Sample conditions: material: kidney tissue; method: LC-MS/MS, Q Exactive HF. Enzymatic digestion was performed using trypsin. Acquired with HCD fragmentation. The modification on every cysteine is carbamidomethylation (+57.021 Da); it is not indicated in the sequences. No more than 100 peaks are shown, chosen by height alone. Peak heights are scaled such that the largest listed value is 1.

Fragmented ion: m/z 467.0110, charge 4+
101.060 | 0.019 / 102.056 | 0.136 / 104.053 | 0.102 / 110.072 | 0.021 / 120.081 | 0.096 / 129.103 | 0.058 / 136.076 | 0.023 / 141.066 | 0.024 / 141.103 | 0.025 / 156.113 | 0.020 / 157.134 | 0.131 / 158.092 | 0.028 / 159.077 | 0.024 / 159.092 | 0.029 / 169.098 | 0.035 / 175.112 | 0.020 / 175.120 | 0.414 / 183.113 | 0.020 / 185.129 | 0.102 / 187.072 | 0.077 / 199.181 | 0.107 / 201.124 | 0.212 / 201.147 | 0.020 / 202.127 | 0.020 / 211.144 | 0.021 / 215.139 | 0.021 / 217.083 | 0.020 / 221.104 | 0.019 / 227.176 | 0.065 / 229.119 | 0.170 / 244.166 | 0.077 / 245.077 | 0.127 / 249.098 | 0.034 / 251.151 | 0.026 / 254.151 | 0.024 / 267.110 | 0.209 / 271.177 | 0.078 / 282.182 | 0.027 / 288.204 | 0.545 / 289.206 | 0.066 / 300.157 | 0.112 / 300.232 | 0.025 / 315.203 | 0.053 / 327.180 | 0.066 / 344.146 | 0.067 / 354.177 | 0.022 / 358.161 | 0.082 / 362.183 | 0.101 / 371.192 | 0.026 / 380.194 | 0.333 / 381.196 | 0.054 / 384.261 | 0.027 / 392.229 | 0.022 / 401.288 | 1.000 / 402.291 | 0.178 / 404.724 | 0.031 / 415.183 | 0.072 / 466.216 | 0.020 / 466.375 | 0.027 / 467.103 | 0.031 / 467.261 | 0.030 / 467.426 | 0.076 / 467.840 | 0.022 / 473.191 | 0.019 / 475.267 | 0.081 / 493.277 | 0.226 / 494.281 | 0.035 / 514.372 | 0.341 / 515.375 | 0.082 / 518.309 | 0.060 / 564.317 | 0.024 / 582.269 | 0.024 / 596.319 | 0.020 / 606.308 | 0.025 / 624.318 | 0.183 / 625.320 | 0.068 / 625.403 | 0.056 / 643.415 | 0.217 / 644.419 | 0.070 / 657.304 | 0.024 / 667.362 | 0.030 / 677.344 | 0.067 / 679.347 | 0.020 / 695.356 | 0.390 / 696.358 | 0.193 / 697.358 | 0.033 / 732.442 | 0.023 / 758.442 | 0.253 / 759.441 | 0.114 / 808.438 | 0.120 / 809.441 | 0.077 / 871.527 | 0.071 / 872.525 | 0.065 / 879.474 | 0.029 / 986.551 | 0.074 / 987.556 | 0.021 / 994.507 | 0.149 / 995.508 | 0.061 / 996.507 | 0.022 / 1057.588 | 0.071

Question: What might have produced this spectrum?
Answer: EHLLMALADLDELLIR
Conf.: 99%

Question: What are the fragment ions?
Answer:
m/z 102.056: a1
m/z 104.053: imm M
m/z 110.072: imm H
m/z 157.134: int(AL-CO)
m/z 158.092: y1-NH3
m/z 159.077: int(AD-CO)
m/z 175.120: y1
m/z 185.129: int(AL)
m/z 187.072: int(AD)
m/z 199.181: int(LL-CO)
m/z 201.124: int(DL-CO)
m/z 201.147: y3²⁺
m/z 202.127: int(DL-CO) isotope
m/z 217.083: int(DE-CO)
m/z 227.176: int(LL)
m/z 229.119: int(DL)
m/z 245.077: int(DE)
m/z 249.098: b2-H2O
m/z 251.151: int(HL)
m/z 267.110: b2
m/z 271.177: y2-NH3
m/z 288.204: y2
m/z 289.206: y2 isotope
m/z 300.157: int(LAD)
m/z 344.146: int(DLD)
m/z 358.161: int(LDE)
m/z 362.183: b3-H2O
m/z 371.192: int(ALAD)
m/z 380.194: b3
m/z 381.196: b3 isotope
m/z 384.261: y3-NH3
m/z 401.288: y3
m/z 402.291: y3 isotope
m/z 404.724: b7²⁺
m/z 415.183: int(ADLD)
m/z 473.191: int(DLDE)
m/z 475.267: b4-H2O
m/z 493.277: b4
m/z 494.281: b4 isotope
m/z 514.372: y4
m/z 515.375: y4 isotope
m/z 606.308: b5-H2O
m/z 624.318: b5
m/z 625.320: b5 isotope
m/z 625.403: y5-H2O
m/z 643.415: y5
m/z 644.419: y5 isotope
m/z 667.362: a6
m/z 677.344: b6-H2O
m/z 695.356: b6
m/z 696.358: b6 isotope
m/z 697.358: b6 2nd isotope
m/z 758.442: y6
m/z 759.441: y6 isotope
m/z 808.438: b7
m/z 809.441: b7 isotope
m/z 871.527: y7
m/z 872.525: y7 isotope
m/z 879.474: b8
m/z 986.551: y8
m/z 987.556: y8 isotope
m/z 994.507: b9
m/z 995.508: b9 isotope
m/z 996.507: b9 2nd isotope
m/z 1057.588: y9

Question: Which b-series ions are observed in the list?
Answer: b2, b3, b4, b5, b6, b7, b8 and b9.

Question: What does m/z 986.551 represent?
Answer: m/z 986.551 is due to y8, that is, the last 8 residues (DLDELLIR), charge 1+.